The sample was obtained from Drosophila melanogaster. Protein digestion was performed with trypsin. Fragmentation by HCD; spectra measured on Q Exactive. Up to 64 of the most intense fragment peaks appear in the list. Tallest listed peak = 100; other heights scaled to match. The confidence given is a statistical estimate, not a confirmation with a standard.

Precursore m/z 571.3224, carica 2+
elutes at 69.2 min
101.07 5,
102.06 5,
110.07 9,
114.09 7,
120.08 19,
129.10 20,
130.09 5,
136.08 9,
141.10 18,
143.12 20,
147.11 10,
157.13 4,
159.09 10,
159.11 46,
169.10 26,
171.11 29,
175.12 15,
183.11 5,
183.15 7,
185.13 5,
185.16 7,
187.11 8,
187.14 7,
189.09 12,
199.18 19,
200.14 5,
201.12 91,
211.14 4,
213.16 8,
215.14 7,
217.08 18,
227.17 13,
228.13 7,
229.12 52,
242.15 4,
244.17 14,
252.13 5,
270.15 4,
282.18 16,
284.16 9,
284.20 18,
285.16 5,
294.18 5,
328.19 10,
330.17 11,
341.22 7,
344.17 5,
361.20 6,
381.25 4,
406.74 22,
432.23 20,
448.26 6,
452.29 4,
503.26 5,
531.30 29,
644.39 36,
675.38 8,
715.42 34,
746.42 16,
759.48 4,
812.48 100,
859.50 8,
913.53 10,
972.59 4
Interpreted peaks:
- y7, 812.48
- a2, 201.12
- b2, 229.12
- y5, 644.39
- y6, 715.42
- internal VA, 171.11
- y4, 531.30
- internal PA, 169.10
- y7^2, 406.74
- y3, 432.23
- internal VA-28, 143.12
- internal ALV, 284.20
- internal PA-28, 141.10
- internal PAL, 282.18
- y1, 175.12
- b3, 330.17
- W immonium, 159.09
- y8, 913.53
- internal LV, 213.16
- internal LT, 215.14
- internal LT-28, 187.14
- internal LV-28, 185.16
- y8-18^2, 448.26
- y2, 361.20
- internal AL, 185.13
- y2-17, 344.17
- internal TPA-18, 252.13
- internal PALV, 381.25
- internal TPA, 270.15
- internal PALVA, 452.29
- internal AL-28, 157.13
Hits:
#1 DLTPALVAWR (confidence 0.99)
Modifications: none | Theoretical neutral mass: 1140.6291 Da | Matched intensity: 65% | Bonds covered: 8 of 9 | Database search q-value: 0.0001 | Observed mass: 1140.630 Da | Stretches of unproven order: D1-L2